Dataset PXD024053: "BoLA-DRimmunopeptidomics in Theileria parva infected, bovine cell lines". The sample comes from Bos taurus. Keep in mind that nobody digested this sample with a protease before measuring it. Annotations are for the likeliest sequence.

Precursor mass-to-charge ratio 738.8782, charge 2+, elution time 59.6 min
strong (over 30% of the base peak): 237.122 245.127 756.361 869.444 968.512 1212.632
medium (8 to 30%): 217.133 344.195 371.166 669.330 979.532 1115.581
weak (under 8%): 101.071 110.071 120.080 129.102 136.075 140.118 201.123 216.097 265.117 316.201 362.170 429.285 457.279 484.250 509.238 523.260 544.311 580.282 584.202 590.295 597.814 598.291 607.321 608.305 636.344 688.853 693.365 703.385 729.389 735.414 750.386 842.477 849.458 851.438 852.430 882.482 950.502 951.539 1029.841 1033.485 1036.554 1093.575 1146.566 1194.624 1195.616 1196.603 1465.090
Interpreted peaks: {"371.166": "y4+", "484.250": "y5+ +L", "598.291": "y6+ +N", "669.330": "y7+ +A", "756.361": "y8+ +S", "869.444": "y9+ +L", "968.512": "y10+ +V", "1115.581": "y11+ +F", "1212.632": "y12+ +P", "265.117": "b2+ +TY", "362.170": "b3+ +P", "509.238": "b4+ +F", "608.305": "b5+ +V", "216.097": "y3-H2O+", "580.282": "y6-H2O+", "851.438": "y9-H2O+", "950.502": "y10-H2O+", "1194.624": "y12-H2O+", "1195.616": "y12-NH3+", "597.814": "y12-H2O++", "590.295": "b5-H2O+", "703.385": "b6-H2O+", "237.122": "a2+", "201.123": "int(LS)", "217.133": "int(PF-CO)", "245.127": "int(PF)", "344.195": "int(PFV)", "457.279": "int(PFVL)", "544.311": "int(PFVLS)", "110.071": "immonium H", "120.080": "immonium F", "136.075": "immonium Y"}
Interpretation: TYPFVLSANLHGGT 99%
Modified residues: none | Chemical formula: C68H101N17O20 | Explained intensity: 86% | Backbone bonds with an ion: 9 of 13 | Source protein: Carboxypeptidase D (CPD, E1BLR9) | Taxon: Bos taurus